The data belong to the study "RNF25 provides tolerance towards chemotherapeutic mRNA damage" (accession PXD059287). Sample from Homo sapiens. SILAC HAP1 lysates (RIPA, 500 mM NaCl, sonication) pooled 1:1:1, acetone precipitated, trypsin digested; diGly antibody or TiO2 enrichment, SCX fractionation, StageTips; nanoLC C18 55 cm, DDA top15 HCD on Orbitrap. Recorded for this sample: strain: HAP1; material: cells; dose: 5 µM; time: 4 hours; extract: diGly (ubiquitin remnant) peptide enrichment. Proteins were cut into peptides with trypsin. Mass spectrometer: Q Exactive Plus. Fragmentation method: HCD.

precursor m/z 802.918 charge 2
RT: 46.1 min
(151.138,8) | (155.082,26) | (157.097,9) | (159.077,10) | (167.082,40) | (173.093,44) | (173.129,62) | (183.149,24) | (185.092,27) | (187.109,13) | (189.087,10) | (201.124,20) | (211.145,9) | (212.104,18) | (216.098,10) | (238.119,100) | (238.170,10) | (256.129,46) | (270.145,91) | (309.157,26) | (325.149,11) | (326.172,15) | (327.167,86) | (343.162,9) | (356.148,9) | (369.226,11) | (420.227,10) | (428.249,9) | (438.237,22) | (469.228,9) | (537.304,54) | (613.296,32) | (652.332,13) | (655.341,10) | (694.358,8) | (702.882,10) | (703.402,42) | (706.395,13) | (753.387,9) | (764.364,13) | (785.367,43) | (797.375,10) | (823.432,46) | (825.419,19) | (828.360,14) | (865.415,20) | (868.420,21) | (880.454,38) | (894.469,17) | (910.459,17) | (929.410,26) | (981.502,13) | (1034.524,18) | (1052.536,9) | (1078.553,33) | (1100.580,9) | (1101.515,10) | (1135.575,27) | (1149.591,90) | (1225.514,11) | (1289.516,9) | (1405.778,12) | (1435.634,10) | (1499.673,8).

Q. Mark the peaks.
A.
- y2 +GP, 173.093
- y3 +P, 270.145
- y4 +G, 327.167
- y6 +PI, 537.304
- y7 +D, 652.332
- y8 +K(+114.04), 894.469
- y9 +S, 981.502
- y10 +A, 1052.536
- y11 +P, 1149.591
- b2 +SL, 201.124
- y2-H2O, 155.082
- y4-H2O, 309.157
- y10-H2O, 1034.524
- b5-H2O, 438.237
- a2, 173.129
- int GPG, 212.104
- int PSA-H2O, 238.119
- int PSA, 256.129
- int DPI, 326.172
- int PASK(+114.04)D, 613.296

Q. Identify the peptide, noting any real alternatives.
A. SLPSAPASK(+114.04)DPIGPGP (confidence 0.99)

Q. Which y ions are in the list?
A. y2, y3, y4, y6, y7, y8, y9, y10 and y11.

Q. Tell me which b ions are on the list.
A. b2.

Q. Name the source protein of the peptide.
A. Leucine-rich repeat-containing protein 3 (LRRC3, Q9BY71), residues 242 to 257.